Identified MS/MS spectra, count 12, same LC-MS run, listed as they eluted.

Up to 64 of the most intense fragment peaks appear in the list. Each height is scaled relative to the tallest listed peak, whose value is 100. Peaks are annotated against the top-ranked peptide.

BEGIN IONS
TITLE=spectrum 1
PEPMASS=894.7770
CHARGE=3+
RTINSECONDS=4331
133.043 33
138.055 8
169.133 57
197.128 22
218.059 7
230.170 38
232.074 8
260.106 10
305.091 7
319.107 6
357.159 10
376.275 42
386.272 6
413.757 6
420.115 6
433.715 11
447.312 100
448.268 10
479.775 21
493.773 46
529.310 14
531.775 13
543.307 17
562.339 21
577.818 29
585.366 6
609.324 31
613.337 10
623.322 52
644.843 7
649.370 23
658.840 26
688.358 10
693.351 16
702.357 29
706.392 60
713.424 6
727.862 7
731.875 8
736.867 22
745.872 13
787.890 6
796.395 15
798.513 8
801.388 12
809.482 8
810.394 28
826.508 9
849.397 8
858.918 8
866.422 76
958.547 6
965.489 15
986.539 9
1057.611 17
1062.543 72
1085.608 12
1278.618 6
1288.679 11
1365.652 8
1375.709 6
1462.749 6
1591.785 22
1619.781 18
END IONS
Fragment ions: 376.275 (y1) | 447.312 (y2) | 562.339 (y3) | 649.370 (y4) | 706.392 (y5) | 866.422 (y6) | 433.715 (y6++) | 965.489 (y7) | 1062.543 (y8) | 531.775 (y8++) | 1278.618 (y10) | 1365.652 (y11) | 386.272 (b1) | 585.366 (b3) | 713.424 (b5) | 826.508 (b6) | 413.757 (b6++) | 986.539 (b7) | 493.773 (b7++) | 1085.608 (b8) | 543.307 (b8++) | 623.322 (b9++) | 658.840 (b10++) | 702.357 (b11++) | 745.872 (b12++) | 1619.781 (b13) | 810.394 (b13++) | 858.918 (b14++) | 849.397 (y6-NH3) | 809.482 (b6-NH3) | 693.351 (b11-H2O++) | 736.867 (b12-H2O++) | 801.388 (b13-H2O++) | 798.513 (a6) | 958.547 (a7) | 1057.611 (a8) | 1591.785 (a13) | 169.133 (int PV-CO) | 197.128 (int PV) | 218.059 (int C[Carbamidomethyl]G) | 232.074 (int C[Carbamidomethyl]A) | 260.106 (int C[Carbamidomethyl]V) | 305.091 (int C[Carbamidomethyl]GS) | 319.107 (int C[Carbamidomethyl]AS) | 357.159 (int PVC[Carbamidomethyl]) | 420.115 (int C[Carbamidomethyl]GSD) | 133.043 (Imm-C(cam)) | 230.170 (tag ion)
Candidate: [TMT6plex]-RAQAGLC[Carbamidomethyl]VC[Carbamidomethyl]ASSEPVC[Carbamidomethyl]GSDAK[TMT6plex] at M+1 (confidence 0.99)
Mods: a TMT 6/10/11-plex tag on the N-terminus, carbamidomethylation on C7, carbamidomethylation on C9, carbamidomethylation on C16 and a TMT 6/10/11-plex tag on K21 | Bonds covered: 18 of 20 | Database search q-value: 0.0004

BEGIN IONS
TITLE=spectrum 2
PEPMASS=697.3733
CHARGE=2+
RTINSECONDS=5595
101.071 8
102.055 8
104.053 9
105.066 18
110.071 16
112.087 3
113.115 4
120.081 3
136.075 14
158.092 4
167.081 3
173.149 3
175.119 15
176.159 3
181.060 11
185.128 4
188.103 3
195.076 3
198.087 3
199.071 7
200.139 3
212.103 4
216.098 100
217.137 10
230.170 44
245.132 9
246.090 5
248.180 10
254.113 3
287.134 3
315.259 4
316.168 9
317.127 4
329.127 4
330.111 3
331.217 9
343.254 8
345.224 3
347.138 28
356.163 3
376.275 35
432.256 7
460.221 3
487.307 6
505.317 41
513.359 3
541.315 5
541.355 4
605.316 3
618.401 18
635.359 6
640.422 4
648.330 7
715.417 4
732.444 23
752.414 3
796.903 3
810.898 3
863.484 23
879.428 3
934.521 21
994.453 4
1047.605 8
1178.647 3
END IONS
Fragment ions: 376.275 (y1) | 505.317 (y2) | 618.401 (y3) | 732.444 (y4) | 863.484 (y5) | 934.521 (y6) | 1047.605 (y7) | 1178.647 (y8) | 216.098 (b2) | 347.138 (b3) | 460.221 (b4) | 487.307 (y2-H2O) | 715.417 (y4-NH3) | 198.087 (b2-H2O) | 199.071 (b2-NH3) | 329.127 (b3-H2O) | 330.111 (b3-NH3) | 188.103 (a2) | 185.128 (int LA) | 217.137 (int ML-CO) | 245.132 (int ML) | 246.090 (int MN) | 316.168 (int MLA) | 317.127 (int AMN) | 101.071 (Imm-Q) | 102.055 (Imm-E) | 104.053 (Imm-M) | 230.170 (tag ion)
Candidate: SQMLAMNIEK[TMT6plex] (confidence 0.99)
Mods: a TMT 6/10/11-plex tag on K10 | Bonds covered: 8 of 9 | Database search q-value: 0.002

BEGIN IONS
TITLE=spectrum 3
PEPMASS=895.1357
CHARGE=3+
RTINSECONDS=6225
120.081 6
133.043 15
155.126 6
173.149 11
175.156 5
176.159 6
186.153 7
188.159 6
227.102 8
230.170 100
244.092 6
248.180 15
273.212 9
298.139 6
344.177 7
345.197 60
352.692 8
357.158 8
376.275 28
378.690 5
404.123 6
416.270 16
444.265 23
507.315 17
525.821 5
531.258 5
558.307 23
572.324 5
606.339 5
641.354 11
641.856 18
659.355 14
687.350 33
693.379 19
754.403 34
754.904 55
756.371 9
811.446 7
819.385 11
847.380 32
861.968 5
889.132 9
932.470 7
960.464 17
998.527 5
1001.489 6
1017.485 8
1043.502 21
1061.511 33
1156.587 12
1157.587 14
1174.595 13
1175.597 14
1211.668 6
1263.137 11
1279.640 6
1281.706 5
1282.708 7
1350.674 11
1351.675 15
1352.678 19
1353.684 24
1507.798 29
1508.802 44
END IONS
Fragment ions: 376.275 (y1) | 507.315 (y2) | 693.379 (y4) | 525.821 (y5++) | 1281.706 (y7) | 641.354 (y7++) | 1507.798 (y9) | 754.403 (y9++) | 345.197 (b1) | 444.265 (b2) | 558.307 (b3) | 687.350 (b4) | 847.380 (b5) | 960.464 (b6) | 1061.511 (b7) | 1174.595 (b8) | 1043.502 (b7-H2O) | 1156.587 (b8-H2O) | 416.270 (a2) | 659.355 (a4) | 819.385 (a5) | 932.470 (a6) | 227.102 (int PE) | 244.092 (int NE) | 298.139 (int PEA) | 404.123 (int NEC[Carbamidomethyl]) | 133.043 (Imm-C(cam)) | 230.170 (tag ion) | 641.856 (y7++ isotope) | 754.904 (y9++ isotope) | 1157.587 (b8-H2O isotope) | 1175.597 (b8 isotope) | 1282.708 (y7 isotope) | 1508.802 (y9 isotope)
Candidate: [TMT6plex]-DVNEC[Carbamidomethyl]LTIPEAC[Carbamidomethyl]K[TMT6plex]GEMK[TMT6plex] at M+2 (confidence 0.99)
Mods: a TMT 6/10/11-plex tag on the N-terminus, carbamidomethylation on C5, carbamidomethylation on C12, a TMT 6/10/11-plex tag on K13 and a TMT 6/10/11-plex tag on K17 | Bonds covered: 13 of 16 | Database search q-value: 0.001

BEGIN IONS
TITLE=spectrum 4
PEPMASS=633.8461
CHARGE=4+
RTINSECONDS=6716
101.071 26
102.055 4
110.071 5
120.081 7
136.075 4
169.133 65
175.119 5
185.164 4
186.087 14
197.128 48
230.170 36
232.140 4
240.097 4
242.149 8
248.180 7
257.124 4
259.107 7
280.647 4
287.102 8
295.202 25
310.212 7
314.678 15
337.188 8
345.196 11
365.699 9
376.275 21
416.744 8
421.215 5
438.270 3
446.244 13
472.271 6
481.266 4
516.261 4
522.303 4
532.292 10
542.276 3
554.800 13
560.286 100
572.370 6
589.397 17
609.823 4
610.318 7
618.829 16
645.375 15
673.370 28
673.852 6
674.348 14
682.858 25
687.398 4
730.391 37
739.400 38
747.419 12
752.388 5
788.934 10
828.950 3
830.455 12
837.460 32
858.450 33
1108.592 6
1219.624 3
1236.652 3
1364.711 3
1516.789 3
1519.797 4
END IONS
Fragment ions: 376.275 (y1) | 589.397 (y3) | 295.202 (y3++) | 416.744 (y5++) | 481.266 (y6++) | 1108.592 (y7) | 554.800 (y7++) | 1236.652 (y8) | 618.829 (y8++) | 1364.711 (y9) | 682.858 (y9++) | 739.400 (y10++) | 788.934 (y11++) | 837.460 (y12++) | 345.196 (b1) | 446.244 (b2) | 560.286 (b3) | 673.370 (b4) | 730.391 (b5) | 858.450 (b6) | 572.370 (y3-NH3) | 687.398 (y4-NH3) | 1219.624 (y8-NH3) | 609.823 (y8-H2O++) | 610.318 (y8-NH3++) | 673.852 (y9-H2O++) | 674.348 (y9-NH3++) | 828.950 (y12-NH3++) | 542.276 (b3-H2O) | 532.292 (a3) | 645.375 (a4) | 830.455 (a6) | 169.133 (int PV-CO) | 186.087 (int GQ) | 197.128 (int PV) | 242.149 (int IQ) | 257.124 (int QQ) | 310.212 (int PVI) | 438.270 (int QPVI) | 101.071 (Imm-Q) | 102.055 (Imm-E) | 120.081 (Imm-F) | 230.170 (tag ion)
Candidate: [TMT6plex]-DTNLGQPVIQQFEQDGRK[TMT6plex] at M+1 (confidence 0.99)
Mods: a TMT 6/10/11-plex tag on the N-terminus and a TMT 6/10/11-plex tag on K18 | Bonds covered: 15 of 17 | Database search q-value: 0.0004

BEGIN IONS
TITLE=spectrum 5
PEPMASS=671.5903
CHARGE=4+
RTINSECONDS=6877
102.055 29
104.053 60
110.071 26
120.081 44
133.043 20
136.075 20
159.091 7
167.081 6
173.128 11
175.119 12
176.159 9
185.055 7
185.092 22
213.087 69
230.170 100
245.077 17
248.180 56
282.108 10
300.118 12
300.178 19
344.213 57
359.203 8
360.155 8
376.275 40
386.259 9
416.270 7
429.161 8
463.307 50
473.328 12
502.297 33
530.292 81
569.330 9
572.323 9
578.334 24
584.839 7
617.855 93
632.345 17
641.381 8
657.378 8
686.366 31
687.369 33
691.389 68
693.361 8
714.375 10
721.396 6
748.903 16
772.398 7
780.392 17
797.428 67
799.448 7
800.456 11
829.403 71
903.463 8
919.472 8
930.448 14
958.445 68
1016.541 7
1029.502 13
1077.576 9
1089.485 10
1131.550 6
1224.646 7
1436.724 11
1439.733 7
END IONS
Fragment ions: 376.275 (y1) | 463.307 (y2) | 578.334 (y3) | 693.361 (y4) | 780.392 (y5) | 569.330 (y6++) | 617.855 (y7++) | 691.389 (y8++) | 748.903 (y9++) | 797.428 (y10++) | 344.213 (b1) | 530.292 (b2) | 714.375 (b4) | 829.403 (b5) | 958.445 (b6) | 1089.485 (b7) | 502.297 (a2) | 930.448 (a6) | 167.081 (int PS-H2O) | 185.092 (int PS) | 213.087 (int PD) | 245.077 (int DE) | 282.108 (int PSD-H2O) | 300.118 (int PSD) | 360.155 (int PDF) | 429.161 (int PSDE) | 657.378 (int PK[TMT6plex]SD) | 772.398 (int PK[TMT6plex]SDD) | 102.055 (Imm-E) | 104.053 (Imm-M) | 120.081 (Imm-F) | 159.091 (Imm-W) | 230.170 (tag ion)
Candidate: [TMT6plex]-NWPSDEMPDFPK[TMT6plex]SDDSK[TMT6plex] at M+1 (confidence 0.99)
Mods: a TMT 6/10/11-plex tag on the N-terminus, a TMT 6/10/11-plex tag on K12 and a TMT 6/10/11-plex tag on K17 | Bonds covered: 15 of 16 | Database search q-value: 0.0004

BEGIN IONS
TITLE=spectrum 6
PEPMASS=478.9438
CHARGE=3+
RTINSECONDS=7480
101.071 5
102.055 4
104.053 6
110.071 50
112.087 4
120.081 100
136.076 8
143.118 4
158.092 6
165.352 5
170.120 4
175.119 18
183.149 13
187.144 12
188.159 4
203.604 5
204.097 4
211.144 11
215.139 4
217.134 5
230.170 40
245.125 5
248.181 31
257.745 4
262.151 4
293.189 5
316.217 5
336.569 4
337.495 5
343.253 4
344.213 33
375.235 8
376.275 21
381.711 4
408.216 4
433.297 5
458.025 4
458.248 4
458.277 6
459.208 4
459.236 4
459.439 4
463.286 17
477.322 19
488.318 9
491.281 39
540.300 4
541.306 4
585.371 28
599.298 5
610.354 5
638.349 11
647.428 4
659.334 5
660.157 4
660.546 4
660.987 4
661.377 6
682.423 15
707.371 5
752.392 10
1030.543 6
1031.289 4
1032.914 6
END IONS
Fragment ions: 175.119 (y1) | 262.151 (y2) | 375.235 (y3) | 488.318 (y4) | 585.371 (y5) | 293.189 (y5++) | 682.423 (y6) | 344.213 (b1) | 491.281 (b2) | 638.349 (b3) | 752.392 (b4) | 158.092 (y1-NH3) | 245.125 (y2-NH3) | 316.217 (a1) | 463.286 (a2) | 610.354 (a3) | 183.149 (int PI-CO) | 211.144 (int PI) | 112.087 (Imm-R-NH3) | 120.081 (Imm-F) | 230.170 (tag ion)
Candidate: [TMT6plex]-NFFNPPIISR at M+1 (confidence 0.99)
Mods: a TMT 6/10/11-plex tag on the N-terminus | Bonds covered: 9 of 9 | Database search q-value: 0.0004

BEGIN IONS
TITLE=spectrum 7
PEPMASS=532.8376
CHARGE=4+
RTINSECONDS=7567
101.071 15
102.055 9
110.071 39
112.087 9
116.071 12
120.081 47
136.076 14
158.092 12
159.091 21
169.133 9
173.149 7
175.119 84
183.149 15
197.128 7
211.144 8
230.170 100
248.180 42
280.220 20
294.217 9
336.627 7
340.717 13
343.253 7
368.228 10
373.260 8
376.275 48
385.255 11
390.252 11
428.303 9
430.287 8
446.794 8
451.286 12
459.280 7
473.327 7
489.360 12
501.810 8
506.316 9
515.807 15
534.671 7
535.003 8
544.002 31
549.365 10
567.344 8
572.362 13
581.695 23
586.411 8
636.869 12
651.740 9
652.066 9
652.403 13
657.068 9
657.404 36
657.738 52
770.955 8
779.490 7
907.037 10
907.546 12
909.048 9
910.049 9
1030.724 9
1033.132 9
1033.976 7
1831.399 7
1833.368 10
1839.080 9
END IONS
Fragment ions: 175.119 (y1) | 385.255 (y3) | 428.303 (y5++) | 549.365 (y7++) | 770.955 (y10++) | 294.217 (b1++) | 451.286 (b3++) | 515.807 (b4++) | 636.869 (b6++) | 544.002 (b7+++) | 581.695 (b8+++) | 651.740 (b10+++) | 158.092 (y1-NH3) | 368.228 (y3-NH3) | 101.071 (Imm-Q) | 102.055 (Imm-E) | 112.087 (Imm-R-NH3) | 159.091 (Imm-W) | 230.170 (tag ion)
Candidate: [TMT6plex]-K[TMT6plex]WQELEK[TMT6plex]LPLR at M+1 (confidence 0.99)
Mods: a TMT 6/10/11-plex tag on the N-terminus, a TMT 6/10/11-plex tag on K1 and a TMT 6/10/11-plex tag on K7 | Bonds covered: 7 of 10 | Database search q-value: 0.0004

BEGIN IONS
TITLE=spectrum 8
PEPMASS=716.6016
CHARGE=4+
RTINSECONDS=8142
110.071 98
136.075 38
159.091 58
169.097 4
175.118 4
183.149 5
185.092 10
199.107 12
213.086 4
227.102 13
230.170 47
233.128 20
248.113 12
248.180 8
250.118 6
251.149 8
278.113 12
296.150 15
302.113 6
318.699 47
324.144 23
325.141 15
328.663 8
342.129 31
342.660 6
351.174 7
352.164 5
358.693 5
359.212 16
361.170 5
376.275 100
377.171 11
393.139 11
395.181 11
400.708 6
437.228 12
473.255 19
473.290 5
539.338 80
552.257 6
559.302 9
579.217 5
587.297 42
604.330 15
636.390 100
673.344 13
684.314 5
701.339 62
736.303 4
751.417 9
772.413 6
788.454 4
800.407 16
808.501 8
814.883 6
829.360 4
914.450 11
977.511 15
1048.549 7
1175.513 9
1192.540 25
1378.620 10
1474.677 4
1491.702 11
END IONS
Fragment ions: 376.275 (y1) | 539.338 (y2) | 636.390 (y3) | 318.699 (y3++) | 751.417 (y4) | 977.511 (y6) | 1048.549 (y7) | 359.212 (b1) | 473.255 (b2) | 587.297 (b3) | 701.339 (b4) | 800.407 (b5) | 914.450 (b6) | 1192.540 (b8) | 1378.620 (b9) | 1491.702 (b10) | 814.883 (b11++) | 684.314 (b4-NH3) | 1175.513 (b8-NH3) | 1474.677 (b10-NH3) | 559.302 (a3) | 673.344 (a4) | 772.413 (a5) | 169.097 (int AP) | 185.092 (int DP-CO) | 199.107 (int PE-CO) | 213.086 (int DP) | 227.102 (int PE) | 250.118 (int NY-CO) | 251.149 (int IH) | 278.113 (int NY) | 296.150 (int HW-CO) | 302.113 (int DW) | 324.144 (int HW) | 342.129 (int PED) | 393.139 (int NYD) | 395.181 (int HWA) | 437.228 (int WIH) | 552.257 (int DWIH) | 579.217 (int NYDW) | 110.071 (Imm-H) | 136.075 (Imm-Y) | 159.091 (Imm-W) | 230.170 (tag ion)
Candidate: [TMT6plex]-ENNNVNYDWIHWAPEDPYK[TMT6plex] at M+1 (confidence 0.99)
Mods: a TMT 6/10/11-plex tag on the N-terminus and a TMT 6/10/11-plex tag on K19 | Bonds covered: 16 of 18 | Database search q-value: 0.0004

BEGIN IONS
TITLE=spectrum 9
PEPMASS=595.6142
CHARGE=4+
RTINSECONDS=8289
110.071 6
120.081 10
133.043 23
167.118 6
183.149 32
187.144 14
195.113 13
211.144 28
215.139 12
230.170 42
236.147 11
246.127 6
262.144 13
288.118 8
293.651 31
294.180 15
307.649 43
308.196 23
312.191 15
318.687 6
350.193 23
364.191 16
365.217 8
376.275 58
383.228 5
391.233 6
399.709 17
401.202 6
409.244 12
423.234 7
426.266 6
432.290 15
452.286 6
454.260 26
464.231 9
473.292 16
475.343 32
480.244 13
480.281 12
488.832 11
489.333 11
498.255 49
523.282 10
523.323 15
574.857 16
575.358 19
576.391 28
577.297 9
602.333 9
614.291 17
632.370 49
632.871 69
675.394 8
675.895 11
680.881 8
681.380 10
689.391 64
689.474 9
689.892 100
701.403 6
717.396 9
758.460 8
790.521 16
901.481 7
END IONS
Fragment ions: 376.275 (y1) | 475.343 (y2) | 576.391 (y3) | 689.474 (y4) | 790.521 (y5) | 432.290 (b3++) | 488.832 (b4++) | 574.857 (b6++) | 632.370 (b7++) | 689.391 (b8++) | 680.881 (b8-NH3++) | 294.180 (int PLT-H2O) | 312.191 (int PLT) | 230.170 (tag ion) | 489.333 (b4++ isotope) | 575.358 (b6++ isotope) | 632.871 (b7++ isotope) | 681.380 (b8-NH3++ isotope) | 689.892 (b8++ isotope)
Candidate: [TMT6plex]-K[TMT6plex]IYIGDDNPLTLTVK[TMT6plex] at M+2 (confidence 0.99)
Mods: a TMT 6/10/11-plex tag on the N-terminus, a TMT 6/10/11-plex tag on K1 and a TMT 6/10/11-plex tag on K15 | Bonds covered: 10 of 14 | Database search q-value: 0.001

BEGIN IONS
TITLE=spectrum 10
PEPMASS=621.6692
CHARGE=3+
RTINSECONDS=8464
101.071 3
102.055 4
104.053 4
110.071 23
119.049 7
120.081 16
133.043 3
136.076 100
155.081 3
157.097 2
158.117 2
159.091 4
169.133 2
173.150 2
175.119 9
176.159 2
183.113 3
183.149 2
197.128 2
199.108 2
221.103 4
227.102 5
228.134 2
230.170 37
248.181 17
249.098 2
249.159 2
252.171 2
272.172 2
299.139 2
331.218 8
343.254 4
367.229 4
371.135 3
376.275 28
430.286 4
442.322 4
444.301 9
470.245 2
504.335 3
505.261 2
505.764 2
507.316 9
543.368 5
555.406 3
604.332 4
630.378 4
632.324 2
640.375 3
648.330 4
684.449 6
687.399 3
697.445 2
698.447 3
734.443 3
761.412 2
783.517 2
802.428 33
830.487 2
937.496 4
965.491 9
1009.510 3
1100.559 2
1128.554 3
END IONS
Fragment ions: 376.275 (y1) | 507.316 (y2) | 734.443 (y4) | 331.218 (b1) | 444.301 (b2) | 630.378 (b3) | 687.399 (b4) | 802.428 (b5) | 965.491 (b6) | 1128.554 (b7) | 604.332 (y3-NH3) | 937.496 (a6) | 1100.559 (a7) | 228.134 (int IN) | 104.053 (Imm-M) | 136.076 (Imm-Y) | 159.091 (Imm-W) | 230.170 (tag ion)
Candidate: [TMT6plex]-TLWGDYYINMK[TMT6plex] at M+1 (confidence 0.99)
Mods: a TMT 6/10/11-plex tag on the N-terminus and a TMT 6/10/11-plex tag on K11 | Bonds covered: 9 of 10 | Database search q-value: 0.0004

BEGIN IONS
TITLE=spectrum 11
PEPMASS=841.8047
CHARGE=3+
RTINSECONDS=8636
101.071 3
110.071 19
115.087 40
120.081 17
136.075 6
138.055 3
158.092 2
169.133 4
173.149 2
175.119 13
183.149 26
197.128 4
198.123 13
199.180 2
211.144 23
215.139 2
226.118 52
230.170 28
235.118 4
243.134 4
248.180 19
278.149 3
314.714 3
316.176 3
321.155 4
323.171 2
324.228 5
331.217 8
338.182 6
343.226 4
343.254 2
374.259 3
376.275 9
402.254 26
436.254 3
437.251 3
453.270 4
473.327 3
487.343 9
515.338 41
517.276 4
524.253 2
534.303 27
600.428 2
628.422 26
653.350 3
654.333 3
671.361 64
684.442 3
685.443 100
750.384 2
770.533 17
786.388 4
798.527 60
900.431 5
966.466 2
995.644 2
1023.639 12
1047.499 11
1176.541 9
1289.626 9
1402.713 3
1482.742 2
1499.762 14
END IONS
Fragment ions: 175.119 (y1) | 338.182 (y2) | 437.251 (y3) | 534.303 (y4) | 671.361 (y5) | 786.388 (y6) | 900.431 (y7) | 1047.499 (y8) | 524.253 (y8++) | 1176.541 (y9) | 1289.626 (y10) | 1402.713 (y11) | 1499.762 (y12) | 750.384 (y12++) | 331.217 (b1) | 402.254 (b2) | 515.338 (b3) | 628.422 (b4) | 685.443 (b5) | 798.527 (b6) | 1023.639 (b8) | 158.092 (y1-NH3) | 321.155 (y2-NH3) | 517.276 (y4-NH3) | 654.333 (y5-NH3) | 1482.742 (y12-NH3) | 374.259 (a2) | 487.343 (a3) | 600.428 (a4) | 770.533 (a6) | 995.644 (a8) | 169.133 (int PV-CO) | 183.149 (int LP-CO) | 197.128 (int PV) | 198.123 (int PQ-CO) | 211.144 (int LP) | 215.139 (int LE-CO) | 226.118 (int PQ) | 235.118 (int HP) | 243.134 (int LE) | 323.171 (int PQP) | 324.228 (int PLL) | 436.254 (int LPQP) | 453.270 (int PLLE) | 101.071 (Imm-Q) | 110.071 (Imm-H) | 120.081 (Imm-F) | 136.075 (Imm-Y) | 230.170 (tag ion)
Candidate: [TMT6plex]-TAILGLPQPLLEFNDHPVYR at M+1 (confidence 0.99)
Mods: a TMT 6/10/11-plex tag on the N-terminus | Bonds covered: 18 of 19 | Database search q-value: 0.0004

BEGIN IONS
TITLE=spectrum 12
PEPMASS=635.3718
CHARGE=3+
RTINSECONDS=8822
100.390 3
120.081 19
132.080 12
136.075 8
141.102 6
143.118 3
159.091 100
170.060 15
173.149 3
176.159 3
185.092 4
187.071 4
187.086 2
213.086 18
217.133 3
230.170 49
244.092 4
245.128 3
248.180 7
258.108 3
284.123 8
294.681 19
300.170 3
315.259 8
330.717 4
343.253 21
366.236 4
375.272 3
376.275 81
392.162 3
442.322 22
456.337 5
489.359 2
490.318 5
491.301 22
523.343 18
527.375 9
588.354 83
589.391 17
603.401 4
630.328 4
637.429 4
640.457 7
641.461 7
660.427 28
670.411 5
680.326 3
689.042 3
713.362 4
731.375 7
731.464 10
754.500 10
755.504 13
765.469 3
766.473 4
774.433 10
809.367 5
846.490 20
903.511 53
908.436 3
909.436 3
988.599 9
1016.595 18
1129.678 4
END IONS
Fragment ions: 376.275 (y1) | 491.301 (y2) | 588.354 (y3) | 294.681 (y3++) | 774.433 (y4) | 343.253 (b1) | 442.322 (b2) | 589.391 (b3) | 660.427 (b4) | 731.464 (b5) | 846.490 (b6) | 903.511 (b7) | 1016.595 (b8) | 1129.678 (b9) | 315.259 (a1) | 988.599 (a8) | 185.092 (int PD-CO) | 187.071 (int AD) | 213.086 (int PD) | 244.092 (int ADG) | 258.108 (int AAD) | 300.170 (int LW) | 120.081 (Imm-F) | 159.091 (Imm-W) | 230.170 (tag ion)
Candidate: [TMT6plex]-IVFAADGLLWPDK[TMT6plex] at M+1 (confidence 0.99)
Mods: a TMT 6/10/11-plex tag on the N-terminus and a TMT 6/10/11-plex tag on K13 | Bonds covered: 12 of 12 | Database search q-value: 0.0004

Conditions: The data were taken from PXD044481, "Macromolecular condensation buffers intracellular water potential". The biological material was derived from Mus musculus. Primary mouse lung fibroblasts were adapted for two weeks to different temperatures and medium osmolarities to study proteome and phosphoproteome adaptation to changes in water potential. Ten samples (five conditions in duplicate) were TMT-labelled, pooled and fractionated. The sample: material: primary lung fibroblasts; tmt channels: control, hypoosmotic, hyperosmotic, low temperature, high temperature (duplicates) mixed in one run. The proteins underwent trypsin digestion. How were the spectra acquired? On Q Exactive, using HCD.